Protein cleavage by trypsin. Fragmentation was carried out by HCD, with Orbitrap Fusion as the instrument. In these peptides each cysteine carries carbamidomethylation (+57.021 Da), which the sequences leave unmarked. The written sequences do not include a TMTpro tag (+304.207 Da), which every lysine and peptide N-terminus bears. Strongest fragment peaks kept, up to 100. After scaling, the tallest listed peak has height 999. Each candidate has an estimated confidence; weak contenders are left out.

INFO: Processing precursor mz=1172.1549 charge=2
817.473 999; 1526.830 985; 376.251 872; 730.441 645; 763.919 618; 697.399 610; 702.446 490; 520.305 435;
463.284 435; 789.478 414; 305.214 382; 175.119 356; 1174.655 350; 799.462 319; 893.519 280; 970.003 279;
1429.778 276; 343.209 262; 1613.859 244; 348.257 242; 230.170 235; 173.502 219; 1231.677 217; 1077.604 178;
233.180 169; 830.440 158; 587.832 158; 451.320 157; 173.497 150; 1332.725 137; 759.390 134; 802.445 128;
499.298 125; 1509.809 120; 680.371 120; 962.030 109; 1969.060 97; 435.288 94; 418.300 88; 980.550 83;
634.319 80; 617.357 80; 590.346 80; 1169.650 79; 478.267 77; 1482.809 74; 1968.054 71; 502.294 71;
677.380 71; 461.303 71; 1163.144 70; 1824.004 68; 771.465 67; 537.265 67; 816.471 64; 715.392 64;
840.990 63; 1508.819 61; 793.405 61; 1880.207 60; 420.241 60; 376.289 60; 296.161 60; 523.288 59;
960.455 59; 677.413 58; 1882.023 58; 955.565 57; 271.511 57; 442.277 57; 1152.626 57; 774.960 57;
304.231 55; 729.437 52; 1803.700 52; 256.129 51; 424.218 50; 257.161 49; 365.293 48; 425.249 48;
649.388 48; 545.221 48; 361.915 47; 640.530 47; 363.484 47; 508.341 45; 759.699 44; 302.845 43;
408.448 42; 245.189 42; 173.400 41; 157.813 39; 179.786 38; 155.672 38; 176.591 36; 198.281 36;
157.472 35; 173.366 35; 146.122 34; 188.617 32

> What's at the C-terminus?
Arginine, R.

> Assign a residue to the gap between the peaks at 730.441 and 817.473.
The observed gap, 87.032, agrees with the residue mass of serine (S), 87.032.

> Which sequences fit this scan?
#1 ASGPLSPPTGPPSPVPTGPAVR - very high, 99%

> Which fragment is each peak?
y1: 175.12
y4: 442.28
y5: 499.30
y7: 697.40
y9: 893.52
y10: 980.55
y11: 1077.60
y12: 1174.66
y12²⁺: 587.83
y13: 1231.68
y14: 1332.73
y15: 1429.78
y15²⁺: 715.39
y16: 1526.83
y16²⁺: 763.92
y17: 1613.86
y19: 1824.00
y21: 1968.05
b1: 376.25
b2: 463.28
b3: 520.31
b4: 617.36
b5: 730.44
b6: 817.47
b10: 1169.65
y2-NH3: 257.16
y4-NH3: 425.25
y7-NH3: 680.37
y16-H2O: 1508.82
y16-NH3: 1509.81
b3-H2O: 502.29
b6-H2O: 799.46
a1: 348.26
a2: 435.29
a5: 702.45
a6: 789.48
precursor-H2O²⁺: 1163.14
PTG internal: 256.13
PPT internal: 296.16
PTGPA internal: 424.22
PPSPV internal: 478.27
PTGPAV internal: 523.29
PTGPPS internal: 537.27
intact tag: 305.21
y21 isotope: 1969.06

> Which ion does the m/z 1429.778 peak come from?
That peak, m/z 1429.778, is y15: the last 15 residues (PTGPPSPVPTGPAVR), charge 1+.